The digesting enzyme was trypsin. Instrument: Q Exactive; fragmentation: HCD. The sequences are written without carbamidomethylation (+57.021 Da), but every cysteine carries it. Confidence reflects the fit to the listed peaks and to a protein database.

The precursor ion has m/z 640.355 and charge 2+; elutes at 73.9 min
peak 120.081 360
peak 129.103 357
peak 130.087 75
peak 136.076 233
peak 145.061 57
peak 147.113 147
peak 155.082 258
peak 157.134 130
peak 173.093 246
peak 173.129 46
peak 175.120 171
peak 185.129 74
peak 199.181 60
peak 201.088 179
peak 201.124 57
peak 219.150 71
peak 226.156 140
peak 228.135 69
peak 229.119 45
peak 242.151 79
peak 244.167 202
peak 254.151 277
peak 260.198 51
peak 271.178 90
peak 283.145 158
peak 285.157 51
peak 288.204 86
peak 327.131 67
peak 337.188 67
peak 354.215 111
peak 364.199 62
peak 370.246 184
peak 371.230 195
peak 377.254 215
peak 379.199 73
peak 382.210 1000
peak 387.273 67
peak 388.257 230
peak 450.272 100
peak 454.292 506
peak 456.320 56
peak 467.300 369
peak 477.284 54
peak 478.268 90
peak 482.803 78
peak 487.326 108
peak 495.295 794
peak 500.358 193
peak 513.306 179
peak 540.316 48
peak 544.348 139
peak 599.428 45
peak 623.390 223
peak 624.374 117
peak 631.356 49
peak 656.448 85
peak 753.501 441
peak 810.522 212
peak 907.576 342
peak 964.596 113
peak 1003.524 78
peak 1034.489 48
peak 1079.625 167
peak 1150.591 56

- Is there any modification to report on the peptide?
  Yes, specifically deamidation on N3.

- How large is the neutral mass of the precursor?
  Result 1278.695 Da; calc: (m/z − 1.00728) × 2.

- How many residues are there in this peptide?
  The peptide has 13 residues.

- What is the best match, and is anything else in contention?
  AEN(+0.98)GPGPGVLVLR, probability 0.99

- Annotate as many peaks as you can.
  175.120 y1, 288.204 y2, 387.273 y3, 500.358 y4, 599.428 y5, 656.448 y6, 753.501 y7, 377.254 y7^2+, 810.522 y8, 907.576 y9, 454.292 y9^2+, 964.596 y10, 482.803 y10^2+, 1079.625 y11, 540.316 y11^2+, 201.088 b2, 271.178 y2-NH3, 370.246 y3-NH3, 173.093 a2, 631.356 precursor-H2O^2+, 254.151 PGV internal, 327.131 N(+0.98)GPG internal

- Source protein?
  Insulin-like growth factor 1 receptor (IGF1R, P08069), residues 1325 to 1337.

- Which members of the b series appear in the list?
  b2.